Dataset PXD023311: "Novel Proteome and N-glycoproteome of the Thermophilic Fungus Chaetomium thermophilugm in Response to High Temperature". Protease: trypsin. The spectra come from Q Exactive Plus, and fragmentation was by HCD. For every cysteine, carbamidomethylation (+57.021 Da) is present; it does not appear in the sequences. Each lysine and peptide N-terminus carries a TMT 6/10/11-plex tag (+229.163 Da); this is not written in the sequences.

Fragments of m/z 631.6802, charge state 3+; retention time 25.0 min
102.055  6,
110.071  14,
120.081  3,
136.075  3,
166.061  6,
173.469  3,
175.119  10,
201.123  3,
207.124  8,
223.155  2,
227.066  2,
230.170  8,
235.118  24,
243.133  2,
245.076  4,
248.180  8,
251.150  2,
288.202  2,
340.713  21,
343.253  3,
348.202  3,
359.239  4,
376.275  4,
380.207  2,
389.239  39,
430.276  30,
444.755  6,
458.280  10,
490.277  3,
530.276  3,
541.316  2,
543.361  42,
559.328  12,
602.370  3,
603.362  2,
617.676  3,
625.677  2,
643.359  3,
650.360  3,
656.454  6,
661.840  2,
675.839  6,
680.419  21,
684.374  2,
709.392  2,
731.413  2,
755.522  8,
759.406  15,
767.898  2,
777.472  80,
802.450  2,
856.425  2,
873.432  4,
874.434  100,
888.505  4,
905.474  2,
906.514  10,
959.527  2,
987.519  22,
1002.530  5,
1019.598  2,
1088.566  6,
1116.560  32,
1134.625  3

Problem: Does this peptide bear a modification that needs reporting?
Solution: Nope.

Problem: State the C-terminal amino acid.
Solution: Arginine (R).

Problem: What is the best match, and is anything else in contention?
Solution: LDTAEDLEPHIAALR - 99%

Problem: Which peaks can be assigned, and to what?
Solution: 874.43 = b(6)+; 777.47 = y(7)+; 543.36 = y(5)+; 389.24 = y(7)++; 1116.56 = b(8)+; 430.28 = y(4)+; 235.12 = int PH; 987.52 = b(7)+; 340.71 = y(6)++; 680.42 = y(6)+; 759.41 = b(5)+; 110.07 = imm. H; 559.33 = b(3)+; 906.51 = y(8)+; 458.28 = b(2)+; 175.12 = y(1)+; 230.17 = whole tag; 207.12 = int PH-CO; 444.76 = y(8)-H2O++; 1088.57 = a(8)+; 102.06 = imm. E; 675.84 = b(10)++; 245.08 = int ED; 888.51 = y(8)-H2O+; 359.24 = y(3)+; 343.25 = b(1)+; 490.28 = int PHIAA; 348.20 = int PHI; 1134.63 = y(10)+; 625.68 = precursor-H2O+++; 959.53 = a(7)+; 223.16 = int HI-CO; 731.41 = a(5)+; 251.15 = int HI; 856.43 = b(6)-H2O+; 603.36 = int PHIAAL; 227.07 = int ED-H2O; 1019.60 = y(9)+; 541.32 = b(3)-H2O+; 288.20 = y(2)+; 767.90 = b(12)++; 243.13 = int LE

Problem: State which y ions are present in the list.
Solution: y1, y2, y3, y4, y5, y6, y7, y8, y9 and y10.

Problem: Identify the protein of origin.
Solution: Putative GTPase activating protein (CTHT_0054710, G0SBT4, Chaetomium thermophilum), residues 17 to 31.